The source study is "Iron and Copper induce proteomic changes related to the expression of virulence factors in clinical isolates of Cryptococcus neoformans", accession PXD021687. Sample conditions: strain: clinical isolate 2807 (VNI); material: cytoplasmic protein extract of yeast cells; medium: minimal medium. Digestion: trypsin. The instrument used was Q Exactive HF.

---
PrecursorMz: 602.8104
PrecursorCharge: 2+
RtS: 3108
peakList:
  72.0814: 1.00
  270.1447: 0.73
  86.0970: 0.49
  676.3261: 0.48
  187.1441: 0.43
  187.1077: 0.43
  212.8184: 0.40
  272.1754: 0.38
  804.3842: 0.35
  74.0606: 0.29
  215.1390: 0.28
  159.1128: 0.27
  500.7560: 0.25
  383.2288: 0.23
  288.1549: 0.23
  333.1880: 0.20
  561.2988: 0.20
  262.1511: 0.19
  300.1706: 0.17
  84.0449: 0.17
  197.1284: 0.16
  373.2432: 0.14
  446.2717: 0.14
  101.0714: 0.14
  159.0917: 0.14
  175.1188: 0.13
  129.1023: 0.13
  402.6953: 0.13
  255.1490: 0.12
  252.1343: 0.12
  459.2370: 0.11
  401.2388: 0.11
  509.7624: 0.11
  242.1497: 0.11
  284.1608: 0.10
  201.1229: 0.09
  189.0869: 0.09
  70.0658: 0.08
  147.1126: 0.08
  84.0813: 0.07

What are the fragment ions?
  175.1188 y1 +R
  262.1511 y2 +S
  333.1880 y3 +A
  446.2717 y4 +L
  561.2988 y5 +D
  676.3261 y6 +D
  804.3842 y7 +Q
  402.6953 y7²⁺
  459.2370 y8²⁺ +L
  509.7624 y9²⁺ +T
  187.1077 b2 +VS
  288.1549 b3 +T
  401.2388 b4 +L
  500.7560 y9-H2O²⁺
  270.1447 b3-H2O
  383.2288 b4-H2O
  159.1128 a2
  373.2432 a4
  187.1441 internal TL-CO
  189.0869 internal ST
  197.1284 internal TL-H2O
  215.1390 internal TL
  242.1497 internal LQ
  72.0814 immonium V
  74.0606 immonium T
  84.0449 immonium Q-NH3
  86.0970 immonium L/I
  101.0714 immonium Q

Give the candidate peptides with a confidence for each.
VSTLQDDLASR
Est. probability: 99%
Could also be: none

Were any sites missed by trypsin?
The peptide contains none.

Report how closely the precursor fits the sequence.
Expected m/z 602.8120; deviation -2.7 ppm.

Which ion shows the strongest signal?
m/z 72.0814 is due to immonium V, that is, the immonium ion of valine.

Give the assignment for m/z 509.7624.
The peak at m/z 509.7624 is assigned to y9²⁺, which represents the last 9 residues (TLQDDLASR), charge 2+.